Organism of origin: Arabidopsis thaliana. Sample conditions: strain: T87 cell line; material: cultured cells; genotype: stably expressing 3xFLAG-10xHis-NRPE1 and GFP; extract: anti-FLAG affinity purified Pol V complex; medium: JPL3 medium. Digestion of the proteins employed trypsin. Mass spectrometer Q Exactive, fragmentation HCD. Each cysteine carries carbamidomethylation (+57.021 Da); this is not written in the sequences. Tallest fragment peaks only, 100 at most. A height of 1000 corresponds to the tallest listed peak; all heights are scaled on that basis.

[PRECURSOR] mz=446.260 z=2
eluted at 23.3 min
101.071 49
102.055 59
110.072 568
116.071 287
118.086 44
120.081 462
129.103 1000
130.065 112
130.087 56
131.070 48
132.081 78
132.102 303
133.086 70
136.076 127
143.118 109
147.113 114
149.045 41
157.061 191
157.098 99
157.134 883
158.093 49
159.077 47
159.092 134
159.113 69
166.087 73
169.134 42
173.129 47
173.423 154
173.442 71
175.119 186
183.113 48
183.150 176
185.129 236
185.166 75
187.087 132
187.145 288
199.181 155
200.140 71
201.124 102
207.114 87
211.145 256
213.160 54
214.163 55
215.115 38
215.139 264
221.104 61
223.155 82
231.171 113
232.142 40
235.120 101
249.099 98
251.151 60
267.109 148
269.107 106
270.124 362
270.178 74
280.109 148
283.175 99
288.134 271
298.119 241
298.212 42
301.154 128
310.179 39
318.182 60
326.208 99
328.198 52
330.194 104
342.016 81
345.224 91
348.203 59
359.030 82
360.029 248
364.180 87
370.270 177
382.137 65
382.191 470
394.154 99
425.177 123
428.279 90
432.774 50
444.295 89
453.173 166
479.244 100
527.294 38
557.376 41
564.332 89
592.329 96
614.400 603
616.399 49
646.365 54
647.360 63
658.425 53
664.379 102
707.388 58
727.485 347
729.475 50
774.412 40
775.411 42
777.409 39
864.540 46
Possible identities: not identified
Precursor neutral mass: 890.505 Da